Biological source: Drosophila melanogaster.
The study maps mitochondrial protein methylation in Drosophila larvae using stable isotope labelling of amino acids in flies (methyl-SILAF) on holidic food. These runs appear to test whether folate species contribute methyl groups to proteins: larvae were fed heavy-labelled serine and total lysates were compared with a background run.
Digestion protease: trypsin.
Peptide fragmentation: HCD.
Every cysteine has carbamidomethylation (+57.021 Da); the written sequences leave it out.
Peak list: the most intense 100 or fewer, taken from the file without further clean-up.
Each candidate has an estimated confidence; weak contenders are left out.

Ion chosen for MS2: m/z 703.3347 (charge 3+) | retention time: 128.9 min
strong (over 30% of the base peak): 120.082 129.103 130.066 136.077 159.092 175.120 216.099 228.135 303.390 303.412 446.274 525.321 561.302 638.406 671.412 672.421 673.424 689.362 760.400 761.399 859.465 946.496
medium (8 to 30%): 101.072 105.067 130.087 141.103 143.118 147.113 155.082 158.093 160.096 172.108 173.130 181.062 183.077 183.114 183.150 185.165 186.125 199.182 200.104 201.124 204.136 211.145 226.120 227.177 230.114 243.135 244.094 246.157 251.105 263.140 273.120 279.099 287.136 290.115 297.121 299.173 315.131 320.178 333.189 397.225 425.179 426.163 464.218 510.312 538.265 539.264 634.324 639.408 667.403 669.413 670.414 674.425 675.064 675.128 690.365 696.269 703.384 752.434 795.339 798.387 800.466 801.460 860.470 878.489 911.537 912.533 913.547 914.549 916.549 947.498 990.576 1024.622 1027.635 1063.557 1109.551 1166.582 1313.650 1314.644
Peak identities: imm Q = 101.072 | imm F = 120.082 | imm Y = 136.077 | y1-NH3 = 158.093 | y1 = 175.120 | b2 = 216.099 | y2 = 246.157 | b3 = 287.136 | int VAQ = 299.173 | int AQD = 315.131 | y3 = 333.189 | y4 = 446.274 | y5 = 561.302 | y6 = 689.362 | y6 isotope = 690.365 | b6 = 696.269 | y7 = 760.400 | y7 isotope = 761.399 | b7 = 795.339 | y8 = 859.465 | y8 isotope = 860.470 | y9 = 946.496 | y9 isotope = 947.498 | y11 = 1166.582 | y12 = 1313.650 | y12 isotope = 1314.644
Candidate: SQAMDYVFGYSVAQDISAR 99%
Modifications: none
Chemical formula: C92H138N24O31S
Mass error: +6.7 ppm
Cleavages seen: 14 of 18
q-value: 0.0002
Protein: GH23390p (Dmel\CG6028, Q95SI7)
Protein positions: 153-171